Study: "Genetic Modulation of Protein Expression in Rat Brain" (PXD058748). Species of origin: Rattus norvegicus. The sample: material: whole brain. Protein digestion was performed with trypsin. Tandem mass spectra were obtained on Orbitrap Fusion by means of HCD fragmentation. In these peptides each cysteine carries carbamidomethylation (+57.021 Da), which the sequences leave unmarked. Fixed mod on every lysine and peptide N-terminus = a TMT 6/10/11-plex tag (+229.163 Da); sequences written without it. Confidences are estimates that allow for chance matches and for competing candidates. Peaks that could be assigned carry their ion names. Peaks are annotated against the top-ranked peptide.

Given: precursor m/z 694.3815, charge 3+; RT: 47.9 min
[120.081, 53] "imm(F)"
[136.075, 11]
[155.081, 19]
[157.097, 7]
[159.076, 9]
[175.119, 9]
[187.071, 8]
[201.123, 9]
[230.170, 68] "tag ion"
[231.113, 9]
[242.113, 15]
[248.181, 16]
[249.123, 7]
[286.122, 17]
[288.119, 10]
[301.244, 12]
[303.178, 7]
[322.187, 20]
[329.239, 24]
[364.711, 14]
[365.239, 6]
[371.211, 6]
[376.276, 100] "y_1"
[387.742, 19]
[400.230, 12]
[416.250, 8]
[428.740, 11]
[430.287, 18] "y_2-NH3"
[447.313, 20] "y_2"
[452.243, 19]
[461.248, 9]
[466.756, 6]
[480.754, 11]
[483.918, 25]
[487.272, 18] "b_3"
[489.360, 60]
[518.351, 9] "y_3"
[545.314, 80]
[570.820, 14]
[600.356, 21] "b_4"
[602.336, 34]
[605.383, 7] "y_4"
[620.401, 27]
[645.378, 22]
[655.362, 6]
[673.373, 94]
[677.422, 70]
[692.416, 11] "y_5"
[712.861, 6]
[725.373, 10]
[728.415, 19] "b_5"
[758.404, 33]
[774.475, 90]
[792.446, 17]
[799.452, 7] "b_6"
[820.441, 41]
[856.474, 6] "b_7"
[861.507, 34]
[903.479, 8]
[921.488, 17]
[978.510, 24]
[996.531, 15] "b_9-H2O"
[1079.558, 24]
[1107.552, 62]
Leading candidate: ADALQAGASVFESSAAK (secure, 99%)
PTMs: only the fixed ones; Chemical formula: C85[13C]8H151N21[15N]2O30; Theoretical neutral mass: 2080.1206 Da; Mass error: +1.0 ppm; Matched intensity: 25%